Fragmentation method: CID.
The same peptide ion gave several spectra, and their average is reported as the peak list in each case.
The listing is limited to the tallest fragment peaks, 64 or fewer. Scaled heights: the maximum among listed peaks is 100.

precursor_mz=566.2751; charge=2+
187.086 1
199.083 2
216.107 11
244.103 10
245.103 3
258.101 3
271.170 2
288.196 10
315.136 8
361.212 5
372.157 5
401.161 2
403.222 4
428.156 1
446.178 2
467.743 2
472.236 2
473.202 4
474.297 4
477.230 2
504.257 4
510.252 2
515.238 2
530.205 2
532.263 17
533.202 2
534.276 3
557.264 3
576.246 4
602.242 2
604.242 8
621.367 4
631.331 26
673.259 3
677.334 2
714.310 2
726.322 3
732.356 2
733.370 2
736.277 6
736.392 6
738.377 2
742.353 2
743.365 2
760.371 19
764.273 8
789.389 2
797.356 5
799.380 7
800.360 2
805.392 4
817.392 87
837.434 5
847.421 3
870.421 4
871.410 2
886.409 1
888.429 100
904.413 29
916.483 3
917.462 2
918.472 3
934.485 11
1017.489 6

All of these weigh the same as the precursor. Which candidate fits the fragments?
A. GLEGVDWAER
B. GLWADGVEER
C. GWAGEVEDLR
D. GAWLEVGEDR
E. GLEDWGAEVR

Pick C, GWAGEVEDLR. Matched b and y ion counts: 0 for A, 1 for B, 10 for C, 3 for D and 1 for E.

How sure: 99%
Identified fragments:
a2: 216.107
b2: 244.103
b2 isotope: 245.103
internal-AGE: 258.101
y2-NH3: 271.170
y2: 288.196
b3: 315.136
b4: 372.157
y3: 403.222
y4-NH3: 515.238
y4: 532.263
precursor-H2O++: 557.264
y5: 631.331
y6-H2O: 742.353
y6: 760.371
y7-H2O: 799.380
y7-NH3: 800.360
y7: 817.392
y8-H2O: 870.421
y8-NH3: 871.410
y8: 888.429